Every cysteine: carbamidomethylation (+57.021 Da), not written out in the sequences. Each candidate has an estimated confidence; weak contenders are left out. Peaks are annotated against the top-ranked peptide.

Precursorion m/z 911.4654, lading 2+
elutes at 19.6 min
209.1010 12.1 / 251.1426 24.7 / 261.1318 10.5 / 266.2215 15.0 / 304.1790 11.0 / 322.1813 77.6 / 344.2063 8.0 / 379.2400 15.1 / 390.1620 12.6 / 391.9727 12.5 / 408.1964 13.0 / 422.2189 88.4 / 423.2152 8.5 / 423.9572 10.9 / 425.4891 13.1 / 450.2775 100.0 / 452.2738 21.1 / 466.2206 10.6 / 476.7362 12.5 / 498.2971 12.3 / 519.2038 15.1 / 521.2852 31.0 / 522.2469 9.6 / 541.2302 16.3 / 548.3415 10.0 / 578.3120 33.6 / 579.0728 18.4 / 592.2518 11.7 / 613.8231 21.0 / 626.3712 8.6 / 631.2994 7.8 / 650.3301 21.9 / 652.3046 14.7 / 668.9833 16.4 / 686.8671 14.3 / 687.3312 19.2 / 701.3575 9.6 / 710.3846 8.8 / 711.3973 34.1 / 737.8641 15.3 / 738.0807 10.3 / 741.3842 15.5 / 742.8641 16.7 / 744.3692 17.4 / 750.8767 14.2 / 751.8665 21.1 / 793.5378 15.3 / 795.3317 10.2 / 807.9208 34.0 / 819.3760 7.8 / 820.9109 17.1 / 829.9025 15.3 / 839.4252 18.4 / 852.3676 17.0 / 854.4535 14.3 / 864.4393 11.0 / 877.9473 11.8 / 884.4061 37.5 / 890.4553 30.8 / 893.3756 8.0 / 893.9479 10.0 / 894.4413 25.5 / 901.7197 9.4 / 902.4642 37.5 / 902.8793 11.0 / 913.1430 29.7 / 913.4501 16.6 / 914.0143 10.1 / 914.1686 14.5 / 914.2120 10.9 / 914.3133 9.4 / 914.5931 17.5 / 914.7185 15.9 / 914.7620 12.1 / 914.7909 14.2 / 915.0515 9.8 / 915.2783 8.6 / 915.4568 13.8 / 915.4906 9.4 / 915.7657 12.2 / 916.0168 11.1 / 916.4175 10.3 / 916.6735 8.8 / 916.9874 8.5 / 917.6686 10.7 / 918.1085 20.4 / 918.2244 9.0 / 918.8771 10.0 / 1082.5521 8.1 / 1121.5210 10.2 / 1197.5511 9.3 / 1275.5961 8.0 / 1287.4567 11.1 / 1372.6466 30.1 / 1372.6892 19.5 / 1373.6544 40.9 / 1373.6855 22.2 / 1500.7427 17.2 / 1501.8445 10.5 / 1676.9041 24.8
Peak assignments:
209.1010  b(2)
304.1790  b(3)-H2O
322.1813  b(3)
379.2400  int(HLK)
390.1620  int(PYE)
422.2189  y(4)
450.2775  b(4)
519.2038  int(PYEE)
521.2852  y(5)
578.3120  y(6)
710.3846  b(6)
741.3842  y(7)
744.3692  b(13)^2
750.8767  y(13)^2
829.9025  b(15)-NH3^2
839.4252  b(7)
854.4535  y(8)
902.4642  p-H2O^2
1275.5961  y(11)
1372.6466  y(12)
1373.6544  y(12) isotope
1500.7427  y(13)
Top hit: AHLKPYEEIYGVSSTK (prob. 99%)
PTMs: none; Monoisotopic mass: 1820.9309 Da; Mass error: -8.0 ppm; Order taken from the database: A1-H2, S14-K16

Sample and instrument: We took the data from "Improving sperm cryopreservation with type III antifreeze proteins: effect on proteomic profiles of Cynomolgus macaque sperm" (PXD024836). Experimental condition: organism: Macaca fascicularis; material: sperm. Protein digestion was performed with trypsin. The mass spectrometer was timsTOF Pro.